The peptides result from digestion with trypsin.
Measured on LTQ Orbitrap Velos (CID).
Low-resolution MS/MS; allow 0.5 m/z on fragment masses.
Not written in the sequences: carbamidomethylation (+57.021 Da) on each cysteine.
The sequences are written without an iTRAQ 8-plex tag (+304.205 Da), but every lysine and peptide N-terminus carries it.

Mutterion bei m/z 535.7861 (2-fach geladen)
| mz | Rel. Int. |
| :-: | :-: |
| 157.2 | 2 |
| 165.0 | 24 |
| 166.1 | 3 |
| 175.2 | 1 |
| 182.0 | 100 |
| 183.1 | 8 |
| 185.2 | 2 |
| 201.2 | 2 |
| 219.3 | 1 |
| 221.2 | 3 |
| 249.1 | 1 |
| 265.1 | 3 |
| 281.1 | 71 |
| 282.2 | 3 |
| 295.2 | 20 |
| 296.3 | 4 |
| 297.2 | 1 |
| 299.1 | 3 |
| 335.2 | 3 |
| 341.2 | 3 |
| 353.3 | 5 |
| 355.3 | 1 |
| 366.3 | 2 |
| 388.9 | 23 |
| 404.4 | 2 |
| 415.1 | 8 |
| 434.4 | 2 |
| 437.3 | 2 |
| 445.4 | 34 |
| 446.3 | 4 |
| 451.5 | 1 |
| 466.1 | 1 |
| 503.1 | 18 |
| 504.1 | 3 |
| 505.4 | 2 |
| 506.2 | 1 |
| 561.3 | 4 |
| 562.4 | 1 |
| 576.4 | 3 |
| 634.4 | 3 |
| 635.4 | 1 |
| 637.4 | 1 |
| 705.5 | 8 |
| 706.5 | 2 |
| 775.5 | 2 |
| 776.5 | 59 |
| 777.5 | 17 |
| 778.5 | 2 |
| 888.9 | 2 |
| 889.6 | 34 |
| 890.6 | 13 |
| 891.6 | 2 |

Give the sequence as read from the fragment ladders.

The neutral mass calculated from the precursor m/z 535.7861 and charge 2+ is 1069.558 Da.

y fragments, read from the C-terminus, starting with one water and one proton (19.018):
y1 182.0: +163.0 = Y
y2 295.2: +113.2 = L/I
y3 366.3: +71.1 = A
Last y ion to MH+: 704.3 = unidentified residues

With a proton (1.007) as the starting point, the b ladder from the N-terminus reads:
b1 434.4: +433.4 = E with the terminal +304.21
b2 505.4: +71.0 = A
b3 634.4: +129.0 = E
b4 705.5: +71.1 = A
b5 776.5: +71.0 = A
b6 889.6: +113.1 = L/I
Spacing between the final b ion and MH+ minus water: 163.0 = Y

Match: EAEAAIY, calculated mass 1069.560 Da. Caveat: nothing in these steps tells L from I.

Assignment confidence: confident
Annotated peaks: 182.0: y1; 295.2: y2; 366.3: y3; 434.4: b1; 505.4: b2; 634.4: b3; 705.5: b4; 776.5: b5; 889.6: b6; 165.0: y1-NH3; 635.4: b3 13C; 706.5: b4 13C; 777.5: b5 13C; 890.6: b6 13C